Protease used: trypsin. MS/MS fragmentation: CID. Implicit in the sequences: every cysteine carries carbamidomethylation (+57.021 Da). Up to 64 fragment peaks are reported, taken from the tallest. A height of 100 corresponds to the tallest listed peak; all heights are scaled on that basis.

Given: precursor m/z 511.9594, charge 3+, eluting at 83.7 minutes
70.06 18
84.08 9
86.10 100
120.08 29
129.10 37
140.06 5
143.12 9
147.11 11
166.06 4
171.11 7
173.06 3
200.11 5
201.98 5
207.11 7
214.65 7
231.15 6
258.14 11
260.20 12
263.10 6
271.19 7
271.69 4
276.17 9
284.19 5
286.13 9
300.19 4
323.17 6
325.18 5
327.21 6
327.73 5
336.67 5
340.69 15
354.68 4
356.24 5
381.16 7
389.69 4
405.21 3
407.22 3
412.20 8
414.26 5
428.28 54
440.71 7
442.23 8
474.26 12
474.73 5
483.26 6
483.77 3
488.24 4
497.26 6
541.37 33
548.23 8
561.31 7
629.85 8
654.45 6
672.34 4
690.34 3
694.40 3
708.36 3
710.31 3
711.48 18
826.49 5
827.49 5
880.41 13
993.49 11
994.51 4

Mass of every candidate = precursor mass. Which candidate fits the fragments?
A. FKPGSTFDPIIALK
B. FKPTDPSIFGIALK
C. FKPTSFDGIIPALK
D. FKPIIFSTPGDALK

Which one? C, FKPTSFDGIIPALK. b and y ions that find a matching peak: 8 for A, 4 for B, 20 for C and 4 for D.

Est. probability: 99%
Labelled peaks: 70.06 -> imm P, 84.08 -> imm K-NH3, 86.10 -> imm L/I, 120.08 -> imm F, 129.10 -> y1-H2O, 143.12 -> internal GI-CO, 147.11 -> y1, 171.11 -> internal GI, 214.65 -> y4 2+, 260.20 -> y2, 263.10 -> internal FD, 271.19 -> y5 2+, 276.17 -> b2, 327.73 -> y6 2+, 356.24 -> y7 2+, 412.20 -> b7 2+, 428.28 -> y4, 440.71 -> b8 2+, 497.26 -> b9 2+, 541.37 -> y5, 561.31 -> b5, 629.85 -> y12 2+, 654.45 -> y6, 708.36 -> b6, 711.48 -> y7, 826.49 -> y8, 880.41 -> b8, 993.49 -> b9